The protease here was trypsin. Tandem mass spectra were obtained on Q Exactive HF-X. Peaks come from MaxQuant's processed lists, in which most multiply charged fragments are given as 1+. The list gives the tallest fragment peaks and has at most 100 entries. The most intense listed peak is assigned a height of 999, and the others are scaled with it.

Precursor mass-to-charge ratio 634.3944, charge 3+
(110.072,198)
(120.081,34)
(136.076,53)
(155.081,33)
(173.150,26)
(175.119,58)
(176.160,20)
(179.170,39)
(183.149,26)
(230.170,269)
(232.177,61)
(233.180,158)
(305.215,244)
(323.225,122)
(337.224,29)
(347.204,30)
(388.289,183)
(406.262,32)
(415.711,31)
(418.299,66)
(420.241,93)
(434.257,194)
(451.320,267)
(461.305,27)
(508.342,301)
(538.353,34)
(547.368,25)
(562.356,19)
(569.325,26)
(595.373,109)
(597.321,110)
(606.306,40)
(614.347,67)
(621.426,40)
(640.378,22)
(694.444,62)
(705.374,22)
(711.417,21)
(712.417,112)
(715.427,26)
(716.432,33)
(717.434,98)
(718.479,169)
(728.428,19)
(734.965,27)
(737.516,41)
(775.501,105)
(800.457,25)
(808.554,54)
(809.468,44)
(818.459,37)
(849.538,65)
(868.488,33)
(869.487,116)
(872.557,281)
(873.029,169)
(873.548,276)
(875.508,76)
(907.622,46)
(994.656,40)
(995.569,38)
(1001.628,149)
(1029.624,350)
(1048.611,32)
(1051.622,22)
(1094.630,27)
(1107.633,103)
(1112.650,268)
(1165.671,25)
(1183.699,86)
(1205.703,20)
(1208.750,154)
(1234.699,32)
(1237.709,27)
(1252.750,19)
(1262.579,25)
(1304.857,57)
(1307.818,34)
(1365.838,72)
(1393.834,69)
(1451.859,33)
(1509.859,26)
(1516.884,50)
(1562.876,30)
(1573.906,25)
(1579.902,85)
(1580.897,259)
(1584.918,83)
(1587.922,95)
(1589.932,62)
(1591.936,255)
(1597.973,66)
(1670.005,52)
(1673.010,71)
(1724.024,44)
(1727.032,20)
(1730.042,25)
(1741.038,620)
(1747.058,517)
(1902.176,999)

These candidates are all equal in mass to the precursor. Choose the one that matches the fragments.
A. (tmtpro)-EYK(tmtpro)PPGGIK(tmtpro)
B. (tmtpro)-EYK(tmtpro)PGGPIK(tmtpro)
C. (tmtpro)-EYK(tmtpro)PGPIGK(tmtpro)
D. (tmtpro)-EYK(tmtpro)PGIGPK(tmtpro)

The answer is (tmtpro)-EYK(tmtpro)PGPIGK(tmtpro), option C.

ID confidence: 0.99
Ions assigned: 136.076: imm Y | 305.215: intact tag | 406.262: a1 | 434.257: b1 | 451.320: y1 | 508.342: y2 | 569.325: a2 | 597.321: b2 | 621.426: y3 | 718.479: y4 | 775.501: y5 | 872.557: y6 | 1001.628: a3 | 1029.624: b3 | 1183.699: b5 | 1304.857: y7 | 1365.838: a7 | 1393.834: b7